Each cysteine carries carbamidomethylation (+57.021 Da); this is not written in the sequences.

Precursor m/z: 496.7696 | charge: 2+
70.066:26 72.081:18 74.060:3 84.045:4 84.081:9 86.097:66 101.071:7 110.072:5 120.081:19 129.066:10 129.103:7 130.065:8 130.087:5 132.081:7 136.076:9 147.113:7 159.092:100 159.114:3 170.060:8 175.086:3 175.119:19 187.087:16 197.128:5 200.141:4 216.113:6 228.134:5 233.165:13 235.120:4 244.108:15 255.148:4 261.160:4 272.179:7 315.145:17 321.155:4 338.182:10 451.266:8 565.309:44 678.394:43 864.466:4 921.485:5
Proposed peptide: AGWLNLYR
ID confidence: confident, 99%
Modified residues: none
Chemical formula: C47H69N13O11
Theoretical neutral mass: 991.5240 Da
Precursor mass error: +0.7 ppm
Bonds covered: 7 of 7
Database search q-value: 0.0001
Protein's organism: Taeniopygia guttata
Order not fixed by the main ion series: none
Peaks accounted for:
| m/z | ion |
|---|---|
| 159.092 | W immonium |
| 86.097 | L/I immonium |
| 565.309 | y4 |
| 678.394 | y5 |
| 175.119 | y1 |
| 315.145 | b3 |
| 244.108 | GW internal |
| 338.182 | y2 |
| 129.066 | b2 |
| 136.076 | Y immonium |
| 451.266 | y3 |
| 101.071 | a2 |
| 216.113 | GW-CO internal |
| 921.485 | y7 |
| 228.134 | LN internal |
| 864.466 | y6 |
| 321.155 | y2-NH3 |
| 200.141 | LN-CO internal |

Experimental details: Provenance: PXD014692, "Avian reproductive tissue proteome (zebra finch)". The sample was taken from Taeniopygia guttata. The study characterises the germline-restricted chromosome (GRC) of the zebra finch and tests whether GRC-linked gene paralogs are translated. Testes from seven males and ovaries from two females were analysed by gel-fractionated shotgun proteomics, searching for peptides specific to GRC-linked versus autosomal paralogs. Sample details: run type: fraction series; extract: RIPA buffer protein extract, SDS-PAGE in-gel tryptic digest. Digestion protease: trypsin. The measurements used Q Exactive as the mass spectrometer and HCD for fragmentation.